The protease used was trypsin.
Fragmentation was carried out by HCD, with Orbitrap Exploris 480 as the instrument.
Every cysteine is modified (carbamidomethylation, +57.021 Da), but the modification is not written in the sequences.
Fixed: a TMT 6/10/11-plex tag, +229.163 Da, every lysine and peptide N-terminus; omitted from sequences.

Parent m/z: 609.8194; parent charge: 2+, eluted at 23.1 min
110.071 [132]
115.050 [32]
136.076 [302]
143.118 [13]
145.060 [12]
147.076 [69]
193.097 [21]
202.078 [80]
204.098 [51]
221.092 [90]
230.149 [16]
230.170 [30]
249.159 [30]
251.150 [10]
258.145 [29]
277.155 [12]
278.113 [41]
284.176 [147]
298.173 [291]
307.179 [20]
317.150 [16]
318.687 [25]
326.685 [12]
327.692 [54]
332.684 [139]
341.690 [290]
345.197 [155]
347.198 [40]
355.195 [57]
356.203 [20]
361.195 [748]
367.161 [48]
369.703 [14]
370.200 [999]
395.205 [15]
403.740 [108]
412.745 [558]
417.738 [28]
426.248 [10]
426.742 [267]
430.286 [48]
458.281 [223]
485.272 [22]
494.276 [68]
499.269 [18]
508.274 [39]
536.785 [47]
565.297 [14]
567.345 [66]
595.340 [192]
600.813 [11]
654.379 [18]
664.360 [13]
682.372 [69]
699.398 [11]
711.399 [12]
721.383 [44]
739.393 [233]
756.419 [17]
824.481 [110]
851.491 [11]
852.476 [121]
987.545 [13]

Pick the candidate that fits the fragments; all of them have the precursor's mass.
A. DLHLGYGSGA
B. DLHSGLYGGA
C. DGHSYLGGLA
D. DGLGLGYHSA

B, that is, DLHSGLYGGA.

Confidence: 0.99
Peaks accounted for:
370.200,b5++
361.195,b5-H2O++
136.076,Imm-Y
426.742,b6++
739.393,b5+
458.281,b2+
595.340,b3+
345.197,b1+
110.071,Imm-H
852.476,b6+
824.481,a6+
221.092,int. YG
147.076,y2+
682.372,b4+
567.345,a3+
204.098,y3+
430.286,a2+
367.161,y4+
536.785,b8++
721.383,b5-H2O+
278.113,int. YGG
508.274,b7++
115.050,int. GG
249.159,int. LY-CO
230.170,cleaved tag
258.145,int. SGL
417.738,b6-H2O++
193.097,int. YG-CO
654.379,a4+
499.269,b7-H2O++
395.205,int. LHSG
565.297,b9++
664.360,b4-H2O+
145.060,int. SG
277.155,int. LY
711.399,a5+
600.813,parent-H2O++
251.150,int. LH